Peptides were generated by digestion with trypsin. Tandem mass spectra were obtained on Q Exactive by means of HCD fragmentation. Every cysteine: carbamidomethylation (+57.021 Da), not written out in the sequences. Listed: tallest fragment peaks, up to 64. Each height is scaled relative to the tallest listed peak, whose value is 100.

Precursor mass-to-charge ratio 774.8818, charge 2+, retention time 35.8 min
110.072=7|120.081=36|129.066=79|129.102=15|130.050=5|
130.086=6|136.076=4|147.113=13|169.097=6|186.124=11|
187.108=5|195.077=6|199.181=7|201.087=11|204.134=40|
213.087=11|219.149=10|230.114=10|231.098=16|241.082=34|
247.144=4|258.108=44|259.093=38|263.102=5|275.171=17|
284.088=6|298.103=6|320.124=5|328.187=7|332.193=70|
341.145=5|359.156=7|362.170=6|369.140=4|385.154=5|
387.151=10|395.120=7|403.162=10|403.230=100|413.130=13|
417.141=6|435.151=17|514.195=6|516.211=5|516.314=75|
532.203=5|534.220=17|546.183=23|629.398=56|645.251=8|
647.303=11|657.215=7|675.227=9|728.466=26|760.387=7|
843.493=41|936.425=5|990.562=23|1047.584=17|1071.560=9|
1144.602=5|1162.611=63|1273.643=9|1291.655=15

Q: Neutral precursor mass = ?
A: A neutral mass of 1547.749 Da follows from (m/z − 1.00728) × 2.

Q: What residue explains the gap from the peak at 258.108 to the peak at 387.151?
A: Measured gap 129.043 versus residue mass 129.043: a match to glutamate (E).

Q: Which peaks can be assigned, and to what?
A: 147.113 -> y1+, 204.134 -> y2+, 275.171 -> y3+, 332.193 -> y4+, 403.230 -> y5+, 516.314 -> y6+, 629.398 -> y7+, 728.466 -> y8+, 843.493 -> y9+, 990.562 -> y10+, 1047.584 -> y11+, 1162.611 -> y12+, 1291.655 -> y13+, 129.066 -> b2+, 258.108 -> b3+, 387.151 -> b4+, 129.102 -> y1-H2O+, 130.086 -> y1-NH3+, 186.124 -> y2-H2O+, 187.108 -> y2-NH3+, 1144.602 -> y12-H2O+, 1273.643 -> y13-H2O+, 369.140 -> b4-H2O+, 230.114 -> a3+, 359.156 -> a4+, 201.087 -> int. AE, 231.098 -> int. EE-CO, 241.082 -> int. EE-H2O, 259.093 -> int. EE, 263.102 -> int. FD, 320.124 -> int. N(+0.98)GF, 328.187 -> int. DVI, 362.170 -> int. FDV, 435.151 -> int. N(+0.98)GFD, 120.081 -> Imm-F

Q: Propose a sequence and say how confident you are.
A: GAEEN(+0.98)GFDVIIAGAGK
How sure: 99%